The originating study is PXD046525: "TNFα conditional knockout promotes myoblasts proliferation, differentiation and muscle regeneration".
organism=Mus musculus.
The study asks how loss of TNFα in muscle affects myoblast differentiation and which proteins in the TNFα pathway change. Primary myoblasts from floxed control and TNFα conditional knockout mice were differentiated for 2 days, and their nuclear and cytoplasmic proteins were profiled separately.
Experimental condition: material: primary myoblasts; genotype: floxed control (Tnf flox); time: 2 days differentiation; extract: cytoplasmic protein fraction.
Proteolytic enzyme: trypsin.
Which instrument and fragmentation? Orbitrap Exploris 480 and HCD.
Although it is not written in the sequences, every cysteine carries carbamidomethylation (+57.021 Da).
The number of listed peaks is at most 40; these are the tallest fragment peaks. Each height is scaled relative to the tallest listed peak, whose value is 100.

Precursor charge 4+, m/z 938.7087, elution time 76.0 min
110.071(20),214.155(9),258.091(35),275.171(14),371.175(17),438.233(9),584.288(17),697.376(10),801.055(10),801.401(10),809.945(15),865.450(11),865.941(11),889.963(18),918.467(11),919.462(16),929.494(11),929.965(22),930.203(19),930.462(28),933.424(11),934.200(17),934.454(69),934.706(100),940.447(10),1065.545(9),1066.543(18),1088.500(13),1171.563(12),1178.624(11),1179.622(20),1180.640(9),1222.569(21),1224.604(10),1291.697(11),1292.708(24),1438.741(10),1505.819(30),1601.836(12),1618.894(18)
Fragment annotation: 110.071: immonium H, 214.155: a2, 275.171: y2, 801.401: y7-NH3, 919.462: y8, 934.200: precursor-H2O 4+, 934.454: precursor-NH3 4+, 934.706: precursor-NH3 4+ isotope, 1088.500: y19-H2O 2+, 1222.569: y11
Ranking:
1) QISAHNLEASLGVHTYELAMNHLGDMTSEEVVQK: 0.60
Observed mass: 3750.806 Da